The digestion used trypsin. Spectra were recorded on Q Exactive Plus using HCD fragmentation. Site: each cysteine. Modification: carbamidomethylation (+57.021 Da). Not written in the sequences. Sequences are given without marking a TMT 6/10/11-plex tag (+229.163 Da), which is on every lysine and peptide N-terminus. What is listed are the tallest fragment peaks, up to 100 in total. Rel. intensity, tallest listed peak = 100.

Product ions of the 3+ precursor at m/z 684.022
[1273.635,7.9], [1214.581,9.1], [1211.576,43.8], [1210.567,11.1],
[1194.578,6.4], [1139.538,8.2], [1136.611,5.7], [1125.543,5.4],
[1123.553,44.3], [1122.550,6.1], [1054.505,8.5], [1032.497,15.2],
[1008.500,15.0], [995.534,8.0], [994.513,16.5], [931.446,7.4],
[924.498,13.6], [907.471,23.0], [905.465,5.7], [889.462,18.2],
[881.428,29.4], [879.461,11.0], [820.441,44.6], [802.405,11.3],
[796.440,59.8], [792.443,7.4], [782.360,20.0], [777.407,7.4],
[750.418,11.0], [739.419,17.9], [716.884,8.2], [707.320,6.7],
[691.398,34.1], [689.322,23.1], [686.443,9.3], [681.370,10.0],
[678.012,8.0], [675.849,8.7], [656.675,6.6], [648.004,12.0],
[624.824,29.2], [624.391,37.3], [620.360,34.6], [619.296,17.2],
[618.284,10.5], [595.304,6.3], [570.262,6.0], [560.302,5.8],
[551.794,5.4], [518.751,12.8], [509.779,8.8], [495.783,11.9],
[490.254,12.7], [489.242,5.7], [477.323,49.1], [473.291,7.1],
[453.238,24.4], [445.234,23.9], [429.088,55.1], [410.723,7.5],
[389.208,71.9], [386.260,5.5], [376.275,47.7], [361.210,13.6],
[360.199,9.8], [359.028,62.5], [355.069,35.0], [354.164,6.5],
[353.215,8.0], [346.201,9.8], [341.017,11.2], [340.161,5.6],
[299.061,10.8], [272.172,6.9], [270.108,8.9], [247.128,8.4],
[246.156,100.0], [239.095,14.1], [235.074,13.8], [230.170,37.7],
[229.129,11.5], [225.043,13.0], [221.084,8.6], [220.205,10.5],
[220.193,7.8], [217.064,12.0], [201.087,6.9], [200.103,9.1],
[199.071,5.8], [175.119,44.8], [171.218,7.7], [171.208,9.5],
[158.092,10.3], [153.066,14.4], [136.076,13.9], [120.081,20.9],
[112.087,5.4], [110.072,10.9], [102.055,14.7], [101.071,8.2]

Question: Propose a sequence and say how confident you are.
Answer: RFEDQITELAEEQGR
Reliability: 0.95

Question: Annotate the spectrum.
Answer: 101.071: imm Q; 102.055: imm E; 112.087: imm R-NH3; 120.081: imm F; 158.092: y1-NH3; 175.119: y1; 230.170: intact tag; 360.199: y3; 389.208: b4^2; 453.238: b5^2; 489.242: y4; 509.779: b6^2; 551.794: b7-NH3^2; 560.302: b7^2; 618.284: y5; 624.824: b8^2; 678.012: p-H2O^3; 681.370: b9^2; 689.322: y6; 716.884: b10^2; 777.407: b4; 802.405: y7; 905.465: b5; 931.446: y8; 1032.497: y9; 1273.635: y11
Probable co-eluting peptide: GVSFAESM[+15.9949]AQGDFTK, charge 3, m/z 683.68; its peaks: 376.275: y1; 386.260: b2; 473.291: b3; 477.323: y2; 620.360: b4; 624.391: y3; 691.398: b5; 739.419: y4; 796.440: y5; 820.441: b6; 907.471: b7; 924.498: y6; 995.534: y7; 1054.505: b8; 1125.543: b9